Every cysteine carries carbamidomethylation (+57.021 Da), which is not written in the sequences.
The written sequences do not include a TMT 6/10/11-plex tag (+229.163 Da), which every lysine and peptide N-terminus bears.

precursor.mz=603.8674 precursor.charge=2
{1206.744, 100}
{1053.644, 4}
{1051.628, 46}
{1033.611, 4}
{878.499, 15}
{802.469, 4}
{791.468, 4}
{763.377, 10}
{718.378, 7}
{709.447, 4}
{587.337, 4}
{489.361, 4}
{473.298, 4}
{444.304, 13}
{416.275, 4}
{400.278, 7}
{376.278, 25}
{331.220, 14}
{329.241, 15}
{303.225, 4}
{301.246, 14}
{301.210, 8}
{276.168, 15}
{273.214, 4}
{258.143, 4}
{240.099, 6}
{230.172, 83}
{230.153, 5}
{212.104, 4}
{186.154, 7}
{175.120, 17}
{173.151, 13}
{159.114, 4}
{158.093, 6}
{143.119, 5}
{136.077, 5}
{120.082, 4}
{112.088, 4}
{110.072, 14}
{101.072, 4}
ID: VSGGGMLK, 99%
Calculated mass: 1205.7208 Da; Error: -0.4 ppm; Matched intensity: 34%; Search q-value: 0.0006; From protein: ABC-type transporter, periplasmic component: FeTfamily (H16_A0759, Q0KDL4); Protein positions: 261-268; Species: Cupriavidus necator; Peptide ends: one end was not made by the enzyme
Annotation:
230.17: tag ion
301.25: a1
329.24: b1
376.28: y1
416.28: b2
473.30: b3
489.36: y2
587.34: b5
718.38: b6
791.47: y6
878.50: y7

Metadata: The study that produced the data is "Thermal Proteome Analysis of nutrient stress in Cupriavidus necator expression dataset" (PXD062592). The sample was sourced from Cupriavidus necator H16. Sample details: strain: H16; material: cells. The digest was prepared with trypsin. The spectra were recorded on Q Exactive. The software merged each recognised isotope cluster into one peak at charge 1.